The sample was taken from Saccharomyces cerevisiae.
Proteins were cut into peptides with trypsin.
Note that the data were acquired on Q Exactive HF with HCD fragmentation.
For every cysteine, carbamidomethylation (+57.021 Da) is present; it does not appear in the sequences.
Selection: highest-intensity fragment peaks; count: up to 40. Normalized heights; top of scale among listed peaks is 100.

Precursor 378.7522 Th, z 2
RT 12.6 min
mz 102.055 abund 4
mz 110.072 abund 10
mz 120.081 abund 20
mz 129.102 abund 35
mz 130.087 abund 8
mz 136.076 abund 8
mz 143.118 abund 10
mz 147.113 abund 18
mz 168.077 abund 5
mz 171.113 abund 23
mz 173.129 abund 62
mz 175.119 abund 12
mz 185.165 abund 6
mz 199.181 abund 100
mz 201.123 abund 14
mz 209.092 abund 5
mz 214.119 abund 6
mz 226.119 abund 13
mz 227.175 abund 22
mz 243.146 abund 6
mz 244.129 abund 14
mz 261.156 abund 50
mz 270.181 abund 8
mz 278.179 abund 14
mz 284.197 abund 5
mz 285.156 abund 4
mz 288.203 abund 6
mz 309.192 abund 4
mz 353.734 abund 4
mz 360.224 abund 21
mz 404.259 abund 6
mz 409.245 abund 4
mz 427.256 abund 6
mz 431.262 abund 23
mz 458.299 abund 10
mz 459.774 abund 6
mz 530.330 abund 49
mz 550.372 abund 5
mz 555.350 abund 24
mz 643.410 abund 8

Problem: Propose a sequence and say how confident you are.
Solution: {"LIVAVNK": "99%"}

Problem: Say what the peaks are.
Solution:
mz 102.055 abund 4 [unassigned]
mz 110.072 abund 10 [unassigned]
mz 120.081 abund 20 [unassigned]
mz 129.102 abund 35 [y1-H2O]
mz 130.087 abund 8 [y1-NH3]
mz 136.076 abund 8 [unassigned]
mz 143.118 abund 10 [int(VA-CO)]
mz 147.113 abund 18 [y1]
mz 168.077 abund 5 [unassigned]
mz 171.113 abund 23 [int(VA)]
mz 173.129 abund 62 [unassigned]
mz 175.119 abund 12 [unassigned]
mz 185.165 abund 6 [unassigned]
mz 199.181 abund 100 [a2]
mz 201.123 abund 14 [unassigned]
mz 209.092 abund 5 [unassigned]
mz 214.119 abund 6 [int(VN)]
mz 226.119 abund 13 [unassigned]
mz 227.175 abund 22 [b2]
mz 243.146 abund 6 [y2-H2O]
mz 244.129 abund 14 [y2-NH3]
mz 261.156 abund 50 [y2]
mz 270.181 abund 8 [int(VAV)]
mz 278.179 abund 14 [unassigned]
mz 284.197 abund 5 [int(IVA)]
mz 285.156 abund 4 [int(AVN)]
mz 288.203 abund 6 [unassigned]
mz 309.192 abund 4 [unassigned]
mz 353.734 abund 4 [unassigned]
mz 360.224 abund 21 [y3]
mz 404.259 abund 6 [unassigned]
mz 409.245 abund 4 [unassigned]
mz 427.256 abund 6 [unassigned]
mz 431.262 abund 23 [y4]
mz 458.299 abund 10 [unassigned]
mz 459.774 abund 6 [unassigned]
mz 530.330 abund 49 [y5]
mz 550.372 abund 5 [unassigned]
mz 555.350 abund 24 [unassigned]
mz 643.410 abund 8 [y6]

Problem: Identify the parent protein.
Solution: Elongation factor 1-alpha (TEF1, P02994), residues 148 to 154.

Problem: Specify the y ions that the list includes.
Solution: y1, y2, y3, y4, y5 and y6.

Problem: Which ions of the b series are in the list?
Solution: b2.

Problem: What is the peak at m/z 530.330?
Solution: For m/z 530.330, the assignment is y5: the last 5 residues (VAVNK), charge 1+.